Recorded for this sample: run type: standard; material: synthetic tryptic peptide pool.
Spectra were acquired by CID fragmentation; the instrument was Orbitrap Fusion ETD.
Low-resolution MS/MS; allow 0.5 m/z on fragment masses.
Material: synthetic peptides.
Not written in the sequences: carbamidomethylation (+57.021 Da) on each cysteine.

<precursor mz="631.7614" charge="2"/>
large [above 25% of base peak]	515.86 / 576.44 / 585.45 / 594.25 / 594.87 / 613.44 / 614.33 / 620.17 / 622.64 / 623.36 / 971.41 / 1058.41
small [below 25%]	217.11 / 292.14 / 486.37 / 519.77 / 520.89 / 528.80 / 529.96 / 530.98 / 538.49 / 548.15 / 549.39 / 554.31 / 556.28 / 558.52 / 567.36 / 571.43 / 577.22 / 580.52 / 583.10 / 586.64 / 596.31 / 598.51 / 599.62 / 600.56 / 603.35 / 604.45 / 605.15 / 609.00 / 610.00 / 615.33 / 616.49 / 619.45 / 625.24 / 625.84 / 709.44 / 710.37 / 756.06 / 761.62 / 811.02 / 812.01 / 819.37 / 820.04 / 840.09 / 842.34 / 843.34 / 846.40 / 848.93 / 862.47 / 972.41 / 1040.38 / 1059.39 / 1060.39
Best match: MATLHCQESEG (prob. 0.99)
Chemical formula: C49H79N15O20S2
Error: +1.2 ppm
Bond coverage: 6 of 10
Precursor neutral mass: 1261.508 Da
Specificity: one end was not made by the enzyme
Residues the ladder does not order: M1-L4, C6-Q7
Fragment matches: 622.64 = parent-18(2+); 594.25 = b10(2+); 971.41 = b8; 1058.41 = b9; 842.34 = b7; 972.41 = b8 iso1; 1059.39 = b9 iso1; 486.37 = b8(2+); 554.31 = b5; 709.44 = y6; 292.14 = y3; 846.40 = y7; 1040.38 = b9-18; 843.34 = b7 iso1